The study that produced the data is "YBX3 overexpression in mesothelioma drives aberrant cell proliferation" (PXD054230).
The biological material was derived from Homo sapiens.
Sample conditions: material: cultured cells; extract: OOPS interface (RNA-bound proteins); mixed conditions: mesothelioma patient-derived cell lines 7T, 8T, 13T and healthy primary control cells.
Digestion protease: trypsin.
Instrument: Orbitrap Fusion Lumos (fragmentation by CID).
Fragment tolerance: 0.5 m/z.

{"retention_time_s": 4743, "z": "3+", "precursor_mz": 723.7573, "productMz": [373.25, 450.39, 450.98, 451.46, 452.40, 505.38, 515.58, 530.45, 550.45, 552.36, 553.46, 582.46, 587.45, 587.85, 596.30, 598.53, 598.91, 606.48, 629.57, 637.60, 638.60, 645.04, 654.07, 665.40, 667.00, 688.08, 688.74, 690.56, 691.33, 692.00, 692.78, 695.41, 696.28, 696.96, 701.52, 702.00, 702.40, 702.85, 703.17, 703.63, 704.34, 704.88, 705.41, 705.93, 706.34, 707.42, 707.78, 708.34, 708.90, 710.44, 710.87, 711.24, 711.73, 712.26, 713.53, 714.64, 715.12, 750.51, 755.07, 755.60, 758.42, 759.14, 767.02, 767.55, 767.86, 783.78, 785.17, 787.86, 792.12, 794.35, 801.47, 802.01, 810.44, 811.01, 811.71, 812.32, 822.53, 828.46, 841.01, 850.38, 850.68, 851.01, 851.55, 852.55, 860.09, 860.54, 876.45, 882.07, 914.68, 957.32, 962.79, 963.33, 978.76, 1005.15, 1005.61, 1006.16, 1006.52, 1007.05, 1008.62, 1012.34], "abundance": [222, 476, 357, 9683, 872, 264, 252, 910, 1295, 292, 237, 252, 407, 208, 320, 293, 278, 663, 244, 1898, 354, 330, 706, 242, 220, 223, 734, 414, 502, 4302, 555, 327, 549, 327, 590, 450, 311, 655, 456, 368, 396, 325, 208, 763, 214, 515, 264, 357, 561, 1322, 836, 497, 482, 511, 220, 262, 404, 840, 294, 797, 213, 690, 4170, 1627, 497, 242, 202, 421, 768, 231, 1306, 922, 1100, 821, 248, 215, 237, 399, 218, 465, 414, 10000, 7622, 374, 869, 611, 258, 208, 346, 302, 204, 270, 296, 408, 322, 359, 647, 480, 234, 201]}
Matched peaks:
* 451.46 = y1
* 452.40 = y1 iso1
* 505.38 = b2
* 550.45 = y2
* 606.48 = b3
* 637.60 = y3
* 638.60 = y3 iso1
* 710.44 = b12^2+
* 750.51 = y4
* 767.02 = b13^2+
* 801.47 = b14-18^2+
* 810.44 = b14^2+
* 851.01 = b15-18^2+
* 860.09 = b15^2+
* 978.76 = y6
* 1005.61 = b8
Likeliest peptide: [TMTpro]-LSTPSTGGSVDIISVK[TMTpro] (99%)
Mods: a TMTpro tag on the N-terminus and a TMTpro tag on K16 | Monoisotopic mass: 2168.2549 Da | Intensity explained: 43% | Backbone bonds with an ion: 8 of 15 | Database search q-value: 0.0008 | Protein match: Nucleosome-remodeling factor subunit BPTF (BPTF, Q12830) | Location: 1761-1776 | Precursor neutral mass: 2168.250 Da